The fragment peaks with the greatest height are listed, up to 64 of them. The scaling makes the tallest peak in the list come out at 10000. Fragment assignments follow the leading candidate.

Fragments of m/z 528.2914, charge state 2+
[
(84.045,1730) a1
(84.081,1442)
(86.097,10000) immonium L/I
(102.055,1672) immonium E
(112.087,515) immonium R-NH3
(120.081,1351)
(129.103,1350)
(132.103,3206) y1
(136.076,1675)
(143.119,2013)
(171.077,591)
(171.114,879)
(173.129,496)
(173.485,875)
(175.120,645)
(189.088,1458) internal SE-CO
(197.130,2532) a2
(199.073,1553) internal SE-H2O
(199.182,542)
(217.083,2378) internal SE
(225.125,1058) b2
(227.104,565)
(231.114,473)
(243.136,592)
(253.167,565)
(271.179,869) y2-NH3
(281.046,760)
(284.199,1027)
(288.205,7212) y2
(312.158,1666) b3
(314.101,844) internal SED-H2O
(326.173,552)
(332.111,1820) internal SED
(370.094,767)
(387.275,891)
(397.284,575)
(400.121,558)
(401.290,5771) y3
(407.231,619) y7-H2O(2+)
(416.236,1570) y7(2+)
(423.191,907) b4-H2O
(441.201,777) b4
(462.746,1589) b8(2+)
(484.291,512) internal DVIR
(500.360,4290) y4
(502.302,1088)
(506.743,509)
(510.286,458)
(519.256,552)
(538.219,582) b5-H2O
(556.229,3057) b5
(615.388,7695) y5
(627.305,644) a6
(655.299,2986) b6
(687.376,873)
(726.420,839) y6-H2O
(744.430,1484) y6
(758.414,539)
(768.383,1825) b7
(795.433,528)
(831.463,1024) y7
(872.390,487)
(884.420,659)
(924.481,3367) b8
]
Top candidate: [-17.0265]-QLSEDVIRL
Reliability: 0.75
Alternatives: [-17.0265]-QISEDVIRL (confidence 0.20)
These differ only by I and L, which have the same mass.

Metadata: Sample origin: Homo sapiens. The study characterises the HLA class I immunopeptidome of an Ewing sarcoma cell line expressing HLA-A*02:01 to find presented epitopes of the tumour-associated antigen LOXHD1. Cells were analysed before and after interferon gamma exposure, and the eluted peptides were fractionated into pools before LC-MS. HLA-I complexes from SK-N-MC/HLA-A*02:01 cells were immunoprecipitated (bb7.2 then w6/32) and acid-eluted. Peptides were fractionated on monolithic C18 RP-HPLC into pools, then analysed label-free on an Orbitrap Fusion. Enzyme: none (no digestion step). Instrument used: Orbitrap Fusion. Fragmentation used: HCD.